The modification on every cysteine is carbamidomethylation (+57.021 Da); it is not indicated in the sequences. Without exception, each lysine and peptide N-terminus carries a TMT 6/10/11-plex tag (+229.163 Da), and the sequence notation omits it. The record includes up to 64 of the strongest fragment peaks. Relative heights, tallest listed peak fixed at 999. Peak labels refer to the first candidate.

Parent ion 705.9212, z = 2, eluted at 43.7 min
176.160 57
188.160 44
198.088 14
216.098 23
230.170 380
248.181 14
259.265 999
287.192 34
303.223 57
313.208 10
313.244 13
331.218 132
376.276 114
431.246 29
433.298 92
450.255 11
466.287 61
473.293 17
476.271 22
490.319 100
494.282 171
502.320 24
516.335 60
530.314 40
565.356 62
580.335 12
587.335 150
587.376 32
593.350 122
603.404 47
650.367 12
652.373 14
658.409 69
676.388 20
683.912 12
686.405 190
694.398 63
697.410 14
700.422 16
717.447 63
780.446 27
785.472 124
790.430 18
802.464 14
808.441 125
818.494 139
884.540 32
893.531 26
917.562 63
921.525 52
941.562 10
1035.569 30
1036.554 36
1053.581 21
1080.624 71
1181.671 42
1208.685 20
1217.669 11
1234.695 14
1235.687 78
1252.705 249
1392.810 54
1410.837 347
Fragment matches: {"376.28": "y1 +K", "490.32": "y2 +N", "603.40": "y3 +L", "717.45": "y4 +N", "818.49": "y5 +T", "917.56": "y6 +V", "1080.62": "y7 +Y", "331.22": "b1 +T", "494.28": "b2 +Y", "593.35": "b3 +V", "694.40": "b4 +T", "808.44": "b5 +N", "921.53": "b6 +L", "1035.57": "b7 +N", "473.29": "y2-NH3", "700.42": "y4-NH3", "476.27": "b2-H2O", "676.39": "b4-H2O", "790.43": "b5-H2O", "303.22": "a1", "466.29": "a2", "565.36": "a3", "780.45": "a5", "893.53": "a6", "697.41": "p-NH3^2+", "1410.84": "p", "230.17": "cleaved tag"}
Suggested sequence: TYVTNLNK - 0.99
Formula: C58[13C]8H109N13[15N]2O18
Calculated monoisotopic mass: 1409.8284 Da
Error: -0.4 ppm
Bonds covered: 7 of 7
Species: Bacillus subtilis
Termini: one end was not made by the enzyme

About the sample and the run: This one is from Bacillus subtilis PY79. Experimental condition: strain: PY79; material: mature spores; extract: high pH reversed-phase peptide fraction; fraction: 5. Cleavage enzyme: trypsin. Instrument for these spectra: Orbitrap Fusion.